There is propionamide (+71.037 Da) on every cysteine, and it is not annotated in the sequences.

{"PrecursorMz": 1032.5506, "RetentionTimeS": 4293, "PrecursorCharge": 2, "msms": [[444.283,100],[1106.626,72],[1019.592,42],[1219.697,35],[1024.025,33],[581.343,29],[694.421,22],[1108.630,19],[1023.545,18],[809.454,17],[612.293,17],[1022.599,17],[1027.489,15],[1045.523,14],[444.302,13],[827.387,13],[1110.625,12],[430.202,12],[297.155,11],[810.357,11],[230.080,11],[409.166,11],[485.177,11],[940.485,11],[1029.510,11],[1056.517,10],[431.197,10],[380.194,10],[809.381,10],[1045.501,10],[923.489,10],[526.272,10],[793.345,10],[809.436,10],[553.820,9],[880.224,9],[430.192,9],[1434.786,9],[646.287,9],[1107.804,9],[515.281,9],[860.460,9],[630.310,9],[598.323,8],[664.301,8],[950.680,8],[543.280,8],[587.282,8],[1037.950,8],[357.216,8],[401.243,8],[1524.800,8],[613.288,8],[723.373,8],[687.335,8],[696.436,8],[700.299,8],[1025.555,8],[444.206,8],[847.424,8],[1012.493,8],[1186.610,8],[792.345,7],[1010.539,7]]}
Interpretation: TVNDLSSQLSPLDLHPSLK (99%)
Elemental formula: C90H150N24O31; Error: -1.6 ppm; Intensity explained: 56%; Backbone bonds with an ion: 10 of 18; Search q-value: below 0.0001; Protein's organism: Homo sapiens; Precursor neutral mass: 2063.087 Da; Stretches of unproven order: T1-D4, S7-Q8, P11-L12, P16-K19
Explained peaks: 444.28 = y4 | 581.34 = y5 +H | 694.42 = y6 +L | 809.45 = y7 +D | 1019.59 = y9 +PL | 1106.63 = y10 +S | 553.82 = y10++ | 1219.70 = y11 +L | 1434.79 = y13 +SQ | 430.19 = b4 | 543.28 = b5 +L | 630.31 = b6 +S | 1045.52 = b10 | 923.49 = y17-H2O++ | 297.16 = b3-H2O | 612.29 = b6-H2O | 613.29 = b6-NH3 | 827.39 = b8-H2O | 940.49 = b9-H2O | 515.28 = a5 | 1023.55 = precursor-H2O++ | 1024.03 = precursor-NH3++ | 230.08 = ND internal

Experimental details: The sample analysed here came from Homo sapiens. The sample: material: cerebral cortex; clinical group: chronic traumatic encephalopathy; extract: sarkosyl-insoluble fraction. Enzyme used for proteolysis: trypsin. Analysis was carried out on timsTOF Pro.